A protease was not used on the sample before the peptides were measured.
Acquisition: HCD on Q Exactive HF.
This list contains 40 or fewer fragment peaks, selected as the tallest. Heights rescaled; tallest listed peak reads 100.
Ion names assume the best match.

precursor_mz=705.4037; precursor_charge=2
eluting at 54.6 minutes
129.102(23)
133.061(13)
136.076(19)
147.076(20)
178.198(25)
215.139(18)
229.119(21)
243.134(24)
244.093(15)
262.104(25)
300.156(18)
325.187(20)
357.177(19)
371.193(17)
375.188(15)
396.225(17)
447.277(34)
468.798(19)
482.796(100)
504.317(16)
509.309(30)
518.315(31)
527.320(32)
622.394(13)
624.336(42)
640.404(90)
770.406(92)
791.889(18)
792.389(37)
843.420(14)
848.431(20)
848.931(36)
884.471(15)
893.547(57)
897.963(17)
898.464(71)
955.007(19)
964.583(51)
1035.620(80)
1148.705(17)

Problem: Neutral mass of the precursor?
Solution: Evaluating 2 × (m/z − 1.00728) gives 1408.793 Da.

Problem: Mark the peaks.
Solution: b10 2+ = 482.796, y9 = 770.406, b6 = 640.404, b11 = 1035.620, b9 = 893.547, b10 = 964.583, b9 2+ = 447.277, b5 = 527.320, b11 2+ = 518.315, b5-H2O = 509.309, y3 = 262.104, b2 = 243.134, internal LD = 229.119, y2 = 147.076, internal PGVA = 325.187, y4-H2O = 357.177, a2 = 215.139, b3 = 300.156, internal AALD = 371.193, b12 = 1148.705, internal PGVAA = 396.225, y3-H2O = 244.093, y4 = 375.188, b6-H2O = 622.394

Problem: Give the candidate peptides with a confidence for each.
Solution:
1. LEGKVLPGVAALDGA - 0.99

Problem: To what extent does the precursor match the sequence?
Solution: A theoretical m/z of 705.4036 puts the error at +0.2 ppm.

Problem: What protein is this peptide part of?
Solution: Phosphoglycerate kinase (LOC112289575, A9S8R3), residues 462 to 476.